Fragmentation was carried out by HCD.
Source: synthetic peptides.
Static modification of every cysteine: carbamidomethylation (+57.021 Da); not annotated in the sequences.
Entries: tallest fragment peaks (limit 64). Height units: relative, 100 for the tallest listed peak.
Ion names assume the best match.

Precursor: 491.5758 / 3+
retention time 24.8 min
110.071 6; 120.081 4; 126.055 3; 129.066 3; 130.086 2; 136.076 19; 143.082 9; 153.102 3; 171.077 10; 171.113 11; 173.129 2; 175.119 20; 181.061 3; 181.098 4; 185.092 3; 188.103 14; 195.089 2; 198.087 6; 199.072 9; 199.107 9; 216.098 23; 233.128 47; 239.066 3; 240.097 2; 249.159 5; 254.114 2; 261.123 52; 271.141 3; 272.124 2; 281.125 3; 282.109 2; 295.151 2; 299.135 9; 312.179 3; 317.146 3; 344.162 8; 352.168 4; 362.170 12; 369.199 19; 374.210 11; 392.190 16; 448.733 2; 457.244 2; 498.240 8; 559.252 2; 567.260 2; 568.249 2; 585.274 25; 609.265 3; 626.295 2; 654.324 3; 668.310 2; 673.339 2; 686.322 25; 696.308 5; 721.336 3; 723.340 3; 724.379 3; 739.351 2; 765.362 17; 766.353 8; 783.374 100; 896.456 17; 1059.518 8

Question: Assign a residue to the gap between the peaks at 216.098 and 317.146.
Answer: The interval measures 101.048 and matches threonine (T), residue mass 101.048.

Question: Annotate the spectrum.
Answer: imm H at 110.07 | imm Y at 136.08 | int. TP-CO at 171.11 | y1 at 175.12 | int. TP-H2O at 181.10 | a2 at 188.10 | int. GH at 195.09 | b2-H2O at 198.09 | b2-NH3 at 199.07 | int. TP at 199.11 | b2 at 216.10 | int. PY-CO at 233.13 | int. PY at 261.12 | y2-NH3 at 295.15 | b3-H2O at 299.14 | y2 at 312.18 | b3 at 317.15 | int. TPY-H2O at 344.16 | y3-NH3 at 352.17 | int. TPY at 362.17 | y3 at 369.20 | int. PYL at 374.21 | y7²⁺ at 392.19 | y8²⁺ at 448.73 | y4 at 498.24 | b5-H2O at 559.25 | y5-H2O at 567.26 | y5-NH3 at 568.25 | y5 at 585.27 | int. PTSEGH at 609.27 | y6-H2O at 668.31 | y6 at 686.32 | y7-H2O at 765.36 | y7-NH3 at 766.35 | y7 at 783.37 | y8 at 896.46 | y9 at 1059.52

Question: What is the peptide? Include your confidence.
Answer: NTTPYLPTSEGHR
Confidence: 99%